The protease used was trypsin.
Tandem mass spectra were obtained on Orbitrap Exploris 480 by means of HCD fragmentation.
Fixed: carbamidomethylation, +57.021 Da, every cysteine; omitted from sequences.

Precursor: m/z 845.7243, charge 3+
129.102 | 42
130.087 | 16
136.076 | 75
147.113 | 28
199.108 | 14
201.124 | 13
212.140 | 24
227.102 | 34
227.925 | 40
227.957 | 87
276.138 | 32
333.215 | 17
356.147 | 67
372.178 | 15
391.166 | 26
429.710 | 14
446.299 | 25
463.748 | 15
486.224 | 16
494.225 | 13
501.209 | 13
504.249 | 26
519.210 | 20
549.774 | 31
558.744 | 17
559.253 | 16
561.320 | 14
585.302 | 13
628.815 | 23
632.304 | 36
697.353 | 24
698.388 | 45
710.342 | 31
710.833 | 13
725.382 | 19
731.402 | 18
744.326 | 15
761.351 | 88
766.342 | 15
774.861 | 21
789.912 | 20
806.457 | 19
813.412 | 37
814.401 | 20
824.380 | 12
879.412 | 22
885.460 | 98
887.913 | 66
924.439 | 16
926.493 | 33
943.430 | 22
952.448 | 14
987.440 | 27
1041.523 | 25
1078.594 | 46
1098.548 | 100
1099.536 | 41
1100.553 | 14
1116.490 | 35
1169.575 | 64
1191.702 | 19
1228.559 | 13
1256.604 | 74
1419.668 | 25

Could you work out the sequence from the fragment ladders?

The 3+ precursor at m/z 845.7243 corresponds to a neutral mass of 2534.151 Da.

Reading from the C-terminal end, the y series starts at water plus a proton (19.018):
y1 147.113: +128.095 = K
y3 333.215: +186.102 = possibly S + V
y4 446.299: +113.084 = L/I
y5 561.320: +115.021 = D
y6 698.388: +137.068 = H
y7 813.412: +115.024 = D
y8 926.493: +113.081 = L/I
y9 1041.523: +115.030 = D
y10 1098.548: +57.025 = G
y11 1169.575: +71.027 = A
y12 1256.604: +87.029 = S
y13 1419.668: +163.064 = Y
From the last y ion to the whole peptide (MH+): 1115.49 = a stretch of undetermined residues

b ladder, read from the N-terminal end, beginning with a proton (1.007):
b2 276.138: +275.131 = possibly F + Q, or K + M(+15.99)
b3 391.166: +115.028 = D
b4 504.249: +113.083 = L/I
b5 632.304: +128.055 = Q
b6 761.351: +129.047 = E
b8 987.440: +226.089 = possibly E + P
b9 1116.490: +129.050 = E

The steps fix (275.131 Da)DLQE(226.089 Da)EYSAGDLDHDL(186.102 Da)K, where a mass stands for residues that they leave open. Each L may be isoleucine.

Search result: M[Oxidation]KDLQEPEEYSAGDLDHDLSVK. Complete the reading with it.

275.131: M[Oxidation]K, 275.130 by calculation
226.089: PE, 226.095 by calculation
186.102: SV, 186.100 by calculation
Calculated mass 2534.148 Da; observed 2534.151 Da.

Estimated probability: 0.99
Fragment assignments:
- 1098.548: y10
- 761.351: b6
- 136.076: immonium Y
- 1256.604: y12
- 356.147: internal-EPE
- 887.913: y16++
- 1169.575: y11
- 698.388: y6
- 129.102: y1-H2O
- 813.412: y7
- 632.304: b5
- 1116.490: b9
- 227.102: internal-EP
- 926.493: y8
- 276.138: b2
- 549.774: y10++
- 710.342: y13++
- 147.113: y1
- 987.440: b8
- 391.166: b3
- 504.249: b4
- 1419.668: y13
- 1041.523: y9
- 446.299: y4
- 212.140: b2-CH4SO
- 697.353: b6-CH4SO
- 628.815: y12++
- 879.412: y16-NH3++
- 943.430: y17-H2O++
- 774.861: y14++
- 519.210: internal-PEEY
- 333.215: y3
- 558.744: b9++
- 130.087: y1-NH3
- 766.342: y14-NH3++
- 744.326: b6-NH3
- 372.178: b6-H2O++
- 463.748: y8++
- 199.108: internal-EP-CO
- 429.710: b7++
- 561.320: y5
- 952.448: y17++
- 494.225: b8++
- 201.124: internal-LS
- 585.302: y11++